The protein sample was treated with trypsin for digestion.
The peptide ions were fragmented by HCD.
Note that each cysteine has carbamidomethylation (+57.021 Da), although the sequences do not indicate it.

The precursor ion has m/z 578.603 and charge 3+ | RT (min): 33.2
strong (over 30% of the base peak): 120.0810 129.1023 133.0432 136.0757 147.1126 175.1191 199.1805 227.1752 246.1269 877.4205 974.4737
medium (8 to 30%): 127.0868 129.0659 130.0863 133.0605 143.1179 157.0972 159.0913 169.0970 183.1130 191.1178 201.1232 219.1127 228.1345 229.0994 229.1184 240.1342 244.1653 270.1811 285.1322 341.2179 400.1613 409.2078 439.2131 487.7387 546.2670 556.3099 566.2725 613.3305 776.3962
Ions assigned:
F immonium 120.0810
Y immonium 136.0757
y1-H2O 129.1023
C(cam) immonium 133.0432
y7 877.4205
y8 974.4737
y1 147.1126
y1-NH3 130.0863
b2 129.0659
y4 546.2670
b3 228.1345
y3 409.2078
y8(2+) 487.7387
y7(2+) 439.2131
internal HFD 400.1613
internal PPAYH 566.2725
Putative peptide: GAVCLDGSPPAYHFDK (high, 90%)
PTMs: only the fixed ones
Share of listed intensity explained: 50%
Bonds covered: 7 of 15
Measured neutral mass: 1732.787 Da
Stretches of unproven order: G1-A2, C4-S8, P10-Y12, F14-D15